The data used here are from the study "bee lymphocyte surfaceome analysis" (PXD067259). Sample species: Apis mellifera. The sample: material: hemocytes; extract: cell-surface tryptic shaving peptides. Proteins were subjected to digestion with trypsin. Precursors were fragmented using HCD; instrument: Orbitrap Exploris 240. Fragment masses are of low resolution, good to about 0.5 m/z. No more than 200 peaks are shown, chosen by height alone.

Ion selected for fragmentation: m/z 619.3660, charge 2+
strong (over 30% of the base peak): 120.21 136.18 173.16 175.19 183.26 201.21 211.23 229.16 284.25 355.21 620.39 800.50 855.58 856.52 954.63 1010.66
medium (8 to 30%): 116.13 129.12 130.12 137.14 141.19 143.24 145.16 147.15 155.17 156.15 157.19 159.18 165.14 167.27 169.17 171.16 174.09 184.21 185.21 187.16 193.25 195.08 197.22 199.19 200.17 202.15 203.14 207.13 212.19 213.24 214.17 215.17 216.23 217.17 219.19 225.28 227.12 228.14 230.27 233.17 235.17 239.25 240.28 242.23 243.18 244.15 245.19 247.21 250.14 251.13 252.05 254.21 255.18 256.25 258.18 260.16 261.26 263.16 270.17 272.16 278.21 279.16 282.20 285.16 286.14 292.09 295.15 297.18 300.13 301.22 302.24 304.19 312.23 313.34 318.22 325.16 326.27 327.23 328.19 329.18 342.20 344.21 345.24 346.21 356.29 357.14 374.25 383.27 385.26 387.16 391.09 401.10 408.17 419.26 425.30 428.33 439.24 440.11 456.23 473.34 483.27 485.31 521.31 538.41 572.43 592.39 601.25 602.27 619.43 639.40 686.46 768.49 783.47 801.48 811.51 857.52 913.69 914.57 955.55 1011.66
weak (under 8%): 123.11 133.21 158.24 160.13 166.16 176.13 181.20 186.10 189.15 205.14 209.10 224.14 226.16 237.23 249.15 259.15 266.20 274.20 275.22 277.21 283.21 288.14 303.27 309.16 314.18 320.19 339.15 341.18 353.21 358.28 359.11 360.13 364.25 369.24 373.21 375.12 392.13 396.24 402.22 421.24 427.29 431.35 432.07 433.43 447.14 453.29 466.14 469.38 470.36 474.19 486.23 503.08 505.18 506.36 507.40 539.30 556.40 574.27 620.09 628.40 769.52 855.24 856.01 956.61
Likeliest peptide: LGIVSETILHR [0.99]
Modified residues: none | Calculated monoisotopic mass: 1236.7190 Da | Precursor mass error: -1.3 ppm | Bonds covered: 9 of 10 | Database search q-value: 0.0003 | Protein's organism: Apis mellifera
Explained peaks: y1+ +R (175.19), y2+ +H (312.23), y3+ +L (425.30), y4+ +I (538.41), y5+ +T (639.40), y6+ +E (768.49), y7+ +S (855.58), y8+ +V (954.63), b2+ +LG (171.16), b3+ +I (284.25), b4+ +V (383.27), b5+ +S (470.36), y1-H2O+ (157.19), b3-H2O+ (266.20), a2+ (143.24), a3+ (256.25), y4+ isotope (539.30), y6+ isotope (769.52), y8+ isotope (955.55)